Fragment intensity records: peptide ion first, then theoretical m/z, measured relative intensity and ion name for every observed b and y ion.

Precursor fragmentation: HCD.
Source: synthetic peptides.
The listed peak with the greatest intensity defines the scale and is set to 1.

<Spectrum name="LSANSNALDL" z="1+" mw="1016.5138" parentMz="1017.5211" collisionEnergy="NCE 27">
<masses>247.129 386.203 431.250 473.235 587.278 632.325 658.315 746.368 771.400 817.405 886.427 904.437</masses>
<heights>0.06 0.33 0.04 0.18 0.28 0.13 0.98 0.10 0.60 0.21 1.00 0.07</heights>
<label>"y2" "b4" "y4" "b5" "b6" "y6" "b7" "y7" "b8" "y8" "b9" "y9"</label>
</Spectrum>

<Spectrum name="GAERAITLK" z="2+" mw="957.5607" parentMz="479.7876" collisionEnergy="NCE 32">
<masses>129.066 147.113 243.127 260.197 299.669 350.193 351.237 361.245 414.210 415.758 451.277 474.329 485.247 545.366 598.331 699.378 701.467 812.462</masses>
<heights>0.07 0.87 0.01 0.33 0.03 0.11 0.09 0.15 0.07 0.02 0.02 0.03 0.10 0.04 0.35 1.00 0.02 0.81</heights>
<label>"b2" "y1" "b5++" "y2" "b6++" "b7++" "y6++" "y3" "b4" "y7++" "y8++" "y4" "b5" "y5" "b6" "b7" "y6" "b8"</label>
</Spectrum>

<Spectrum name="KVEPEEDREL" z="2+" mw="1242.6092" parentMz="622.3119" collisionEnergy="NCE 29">
<masses>228.171 357.213 417.246 444.209 492.243 508.730 532.273 556.765 661.315 790.358 827.378 887.411 1016.453 1115.521</masses>
<heights>0.07 0.25 0.07 0.04 0.02 0.02 0.08 0.03 0.06 0.04 0.03 1.00 0.60 0.33</heights>
<label>"b2" "b3" "y3" "y7++" "b8++" "y8++" "y4" "b9++" "y5" "y6" "b7" "y7" "y8" "y9"</label>
</Spectrum>